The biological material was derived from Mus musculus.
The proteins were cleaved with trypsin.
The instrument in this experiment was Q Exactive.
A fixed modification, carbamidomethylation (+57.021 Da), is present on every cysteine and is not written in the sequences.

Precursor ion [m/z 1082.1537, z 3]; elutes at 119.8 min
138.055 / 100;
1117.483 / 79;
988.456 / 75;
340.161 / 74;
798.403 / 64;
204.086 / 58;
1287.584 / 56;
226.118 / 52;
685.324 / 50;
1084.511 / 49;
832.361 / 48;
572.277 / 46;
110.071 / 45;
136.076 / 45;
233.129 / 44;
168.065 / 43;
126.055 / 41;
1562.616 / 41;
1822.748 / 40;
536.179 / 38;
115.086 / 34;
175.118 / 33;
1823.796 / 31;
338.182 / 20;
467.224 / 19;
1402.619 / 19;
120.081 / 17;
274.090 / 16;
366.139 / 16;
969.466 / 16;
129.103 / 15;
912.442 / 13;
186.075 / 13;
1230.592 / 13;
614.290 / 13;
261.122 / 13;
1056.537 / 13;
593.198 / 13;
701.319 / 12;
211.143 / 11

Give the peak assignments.
175.118 = y1+ +R | 572.277 = y4+ +AYY | 701.319 = y5+ +E | 832.361 = y6+ +M | 988.456 = y8+ +GV | 1117.483 = y9+ +E | 1230.592 = y10+ +I | 1287.584 = y11+ +G | 1402.619 = y12+ +D | 1822.748 = y15+ +PYC | 338.182 = b3+ +ISH | 467.224 = b4+ +E | 614.290 = b5+ +F | 685.324 = b6+ +A | 798.403 = b7+ +L | 912.442 = b8+ +N | 969.466 = b9+ +G | 226.118 = int. PQ | 233.129 = int. PY-CO | 261.122 = int. PY | 340.161 = int. NPQ | 536.179 = int. PYCD | 593.198 = int. PYCDG | 110.071 = Imm-H | 120.081 = Imm-F | 136.076 = Imm-Y

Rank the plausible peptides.
  ISHEFALNGNPQNPYCDGIEGVMEAYYR [99%]

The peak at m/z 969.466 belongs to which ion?
m/z 969.466, ion b9+, the first 9 residues (ISHEFALNG), charge 1+.

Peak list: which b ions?
b3, b4, b5, b6, b7, b8 and b9.

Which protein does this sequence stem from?
Copine-8 (Cpne8, Q9DC53), residues 388 to 415.